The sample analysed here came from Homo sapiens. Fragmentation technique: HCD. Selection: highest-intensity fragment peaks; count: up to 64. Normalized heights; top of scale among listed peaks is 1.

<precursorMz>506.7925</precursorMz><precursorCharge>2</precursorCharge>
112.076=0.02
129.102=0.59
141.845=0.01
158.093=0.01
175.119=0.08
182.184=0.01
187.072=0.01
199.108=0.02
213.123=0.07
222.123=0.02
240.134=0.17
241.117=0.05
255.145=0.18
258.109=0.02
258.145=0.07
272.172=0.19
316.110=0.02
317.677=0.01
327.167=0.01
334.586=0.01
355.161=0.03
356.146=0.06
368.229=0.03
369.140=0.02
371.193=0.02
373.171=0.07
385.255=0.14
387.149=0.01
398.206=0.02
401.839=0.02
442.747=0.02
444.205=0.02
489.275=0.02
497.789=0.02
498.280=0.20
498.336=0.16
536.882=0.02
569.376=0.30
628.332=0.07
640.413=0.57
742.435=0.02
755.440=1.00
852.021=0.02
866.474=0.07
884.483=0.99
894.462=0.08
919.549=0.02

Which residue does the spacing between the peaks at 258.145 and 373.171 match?
The peaks are 115.026 apart, matching aspartate (D) with residue mass 115.027.

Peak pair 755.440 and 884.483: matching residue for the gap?
The observed gap, 129.043, agrees with the residue mass of glutamate (E), 129.043.

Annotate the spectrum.
175.119 [y1 +R], 272.172 [y2 +P], 385.255 [y3 +L], 498.336 [y4 +L], 569.376 [y5 +A], 640.413 [y6 +A], 755.440 [y7 +D], 884.483 [y8 +E], 442.747 [y8²⁺], 258.145 [b2 +KE], 373.171 [b3 +D], 444.205 [b4 +A], 628.332 [b6 +AL], 158.093 [y1-NH3], 255.145 [y2-NH3], 368.229 [y3-NH3], 866.474 [y8-H2O], 240.134 [b2-H2O], 241.117 [b2-NH3], 355.161 [b3-H2O], 356.146 [b3-NH3], 497.789 [precursor-H2O²⁺], 498.280 [precursor-NH3²⁺], 187.072 [DA internal], 258.109 [DAA internal], 371.193 [DAAL internal], 387.149 [EDAA internal]

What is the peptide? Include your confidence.
KEDAALLPR [secure]

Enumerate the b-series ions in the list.
b2, b3, b4 and b6.

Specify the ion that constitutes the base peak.
m/z 755.440, ion y7, the last 7 residues (DAALLPR), charge 1+.

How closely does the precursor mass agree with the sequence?
The calculated m/z equals 506.7929; accordingly, the error equals -0.8 ppm.

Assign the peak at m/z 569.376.
Assignment for m/z 569.376: y5, i.e. the last 5 residues (ALLPR), charge 1+.